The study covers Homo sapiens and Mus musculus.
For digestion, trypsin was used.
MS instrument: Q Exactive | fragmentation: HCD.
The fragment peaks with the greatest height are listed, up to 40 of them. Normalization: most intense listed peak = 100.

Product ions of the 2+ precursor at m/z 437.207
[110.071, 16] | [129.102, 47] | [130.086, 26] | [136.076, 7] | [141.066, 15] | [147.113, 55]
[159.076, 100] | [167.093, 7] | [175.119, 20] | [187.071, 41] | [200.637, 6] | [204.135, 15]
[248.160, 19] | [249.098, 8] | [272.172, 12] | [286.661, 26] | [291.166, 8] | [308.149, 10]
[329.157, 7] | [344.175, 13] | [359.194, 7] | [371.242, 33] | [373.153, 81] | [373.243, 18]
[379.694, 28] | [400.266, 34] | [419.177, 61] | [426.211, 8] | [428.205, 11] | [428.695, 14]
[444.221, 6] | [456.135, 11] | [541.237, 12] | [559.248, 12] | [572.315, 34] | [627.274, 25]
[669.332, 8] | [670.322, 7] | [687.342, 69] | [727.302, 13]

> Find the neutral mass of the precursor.
Result 872.399 Da; calc: (m/z − 1.00728) × 2.

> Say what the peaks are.
- 147.113: y1
- 359.194: y3
- 572.315: y5
- 286.661: y5(2+)
- 687.342: y6
- 344.175: y6(2+)
- 379.694: y7(2+)
- 187.071: b2
- 727.302: b7
- 129.102: y1-18
- 130.086: y1-17
- 669.332: y6-18
- 670.322: y6-17
- 159.076: a2
- 428.205: prec-18(2+)
- 428.695: prec-17(2+)
- 329.157: int(DGR)
- 426.211: int(DGRP)

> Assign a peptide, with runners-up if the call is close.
{"DADGRPDK": "99%"}

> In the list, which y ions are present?
y1, y3, y5, y6 and y7.

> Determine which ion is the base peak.
The identity of the m/z 159.076 peak is a2: the first 2 residues (DA), charge 1+, minus CO.

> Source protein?
Ubiquitin carboxyl-terminal hydrolase 15 (USP15, Q9Y4E8, Homo sapiens), residues 409 to 416 (shared; other genes: 1).